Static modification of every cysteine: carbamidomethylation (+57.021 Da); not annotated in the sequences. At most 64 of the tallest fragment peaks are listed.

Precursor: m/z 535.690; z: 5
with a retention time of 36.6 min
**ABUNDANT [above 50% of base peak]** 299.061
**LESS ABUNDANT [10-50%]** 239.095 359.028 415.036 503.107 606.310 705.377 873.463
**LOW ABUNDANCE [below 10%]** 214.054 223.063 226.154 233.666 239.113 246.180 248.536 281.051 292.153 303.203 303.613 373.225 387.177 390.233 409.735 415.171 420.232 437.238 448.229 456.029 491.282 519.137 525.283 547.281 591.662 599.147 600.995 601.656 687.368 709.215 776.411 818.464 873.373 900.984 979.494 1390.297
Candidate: YGGHPVPKFPTRVHVQPAVDTSGVK isolated at M+1 (90%)
Formula: C122H189N35O33; Monoisotopic mass: 2672.4187 Da; Backbone bonds with an ion: 10 of 24; Species: Homo sapiens
Interpreted peaks:
246.180: y2
303.203: y3
373.225: internal PKF
387.177: a4
390.233: y4
415.171: b4
437.238: y9^2+
491.282: y5
525.283: b14^3+
600.995: b16^3+
606.310: y6
687.368: y7-H2O
705.377: y7
776.411: y8
873.463: y9
900.984: b16^2+

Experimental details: Biological source: Homo sapiens. Sample conditions: strain: primary adipose-derived stem cells; medium: StemPro E8 serum- and albumin-free medium; time: 24 h preconditioning; method: nanoUPLC C18 reversed phase, Q Exactive Plus, positive mode, label-free. Cleaved with trypsin. The peptide ions were fragmented by HCD.